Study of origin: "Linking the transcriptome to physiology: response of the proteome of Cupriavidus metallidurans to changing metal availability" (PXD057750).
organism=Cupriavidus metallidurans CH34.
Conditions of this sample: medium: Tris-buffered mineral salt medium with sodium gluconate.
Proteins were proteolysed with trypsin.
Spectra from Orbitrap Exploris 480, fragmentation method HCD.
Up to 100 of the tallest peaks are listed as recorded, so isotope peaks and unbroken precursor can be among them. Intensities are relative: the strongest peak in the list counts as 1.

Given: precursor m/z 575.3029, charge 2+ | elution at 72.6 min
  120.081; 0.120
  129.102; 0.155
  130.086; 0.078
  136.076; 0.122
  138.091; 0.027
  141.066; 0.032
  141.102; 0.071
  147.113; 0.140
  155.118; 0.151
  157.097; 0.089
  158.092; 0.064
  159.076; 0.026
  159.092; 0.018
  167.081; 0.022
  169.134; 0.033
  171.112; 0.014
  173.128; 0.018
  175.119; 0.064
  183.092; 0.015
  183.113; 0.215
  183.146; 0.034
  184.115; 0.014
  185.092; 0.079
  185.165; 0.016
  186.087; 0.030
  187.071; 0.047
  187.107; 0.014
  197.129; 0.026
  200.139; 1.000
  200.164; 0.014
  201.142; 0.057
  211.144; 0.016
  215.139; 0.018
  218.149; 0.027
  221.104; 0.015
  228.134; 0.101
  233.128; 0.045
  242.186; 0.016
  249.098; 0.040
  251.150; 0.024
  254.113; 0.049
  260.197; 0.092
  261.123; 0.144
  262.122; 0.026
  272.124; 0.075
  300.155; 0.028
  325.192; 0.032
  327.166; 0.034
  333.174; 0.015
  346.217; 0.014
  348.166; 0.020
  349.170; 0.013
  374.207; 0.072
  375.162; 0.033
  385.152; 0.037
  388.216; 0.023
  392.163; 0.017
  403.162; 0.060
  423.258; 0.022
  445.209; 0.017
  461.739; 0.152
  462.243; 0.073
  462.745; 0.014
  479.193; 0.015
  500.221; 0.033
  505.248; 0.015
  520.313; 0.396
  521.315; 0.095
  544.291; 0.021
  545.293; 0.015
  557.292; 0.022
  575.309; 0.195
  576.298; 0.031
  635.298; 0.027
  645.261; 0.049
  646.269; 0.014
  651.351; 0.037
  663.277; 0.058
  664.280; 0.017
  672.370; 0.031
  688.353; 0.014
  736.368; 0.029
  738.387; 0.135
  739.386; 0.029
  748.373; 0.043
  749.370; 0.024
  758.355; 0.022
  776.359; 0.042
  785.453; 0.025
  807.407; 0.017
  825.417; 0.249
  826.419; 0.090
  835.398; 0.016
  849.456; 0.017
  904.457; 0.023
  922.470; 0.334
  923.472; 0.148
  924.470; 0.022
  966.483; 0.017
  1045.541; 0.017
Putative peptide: NLPSSMPYIK (confident)
Mods: none; Chemical formula: C52H84N12O15S; Precursor mass error: +1.1 ppm; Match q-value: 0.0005; Taxon: Cupriavidus metallidurans; Measured neutral mass: 1148.591 Da; Specificity: one end was not made by the enzyme; Order not fixed by the main ion series: N1-L2
Peak labels: y(1)-H2O+ = 129.102, y(1)-NH3+ = 130.086, imm(Y) = 136.076, y(1)+ = 147.113, internal-PS-CO = 157.097, internal-PS-H2O = 167.081, internal-PS = 185.092, a(2)+ = 200.139, a(2)+ iso1 = 201.142, internal-LP = 211.144, b(2)+ = 228.134, internal-PY-CO = 233.128, y(2)-H2O+ = 242.186, internal-PSS-H2O = 254.113, y(2)+ = 260.197, internal-PY = 261.123, internal-PSS = 272.124, internal-PYI = 374.207, internal-MPY = 392.163, internal-PSSM = 403.162, y(3)+ = 423.258, y(8)++ = 461.739, y(8)++ iso1 = 462.243, y(8)++ iso2 = 462.745, internal-SMPY = 479.193, internal-PSSMP = 500.221, internal-MPYI = 505.248, y(4)+ = 520.313, y(4)+ iso1 = 521.315, y(5)+ = 651.351, internal-PSSMPY = 663.277, internal-PSSMPY iso1 = 664.280, y(6)+ = 738.387, y(6)+ iso1 = 739.386, y(7)-H2O+ = 807.407, y(7)+ = 825.417, y(7)+ iso1 = 826.419, y(8)-H2O+ = 904.457, y(8)+ = 922.470, y(8)+ iso1 = 923.472, y(8)+ iso2 = 924.470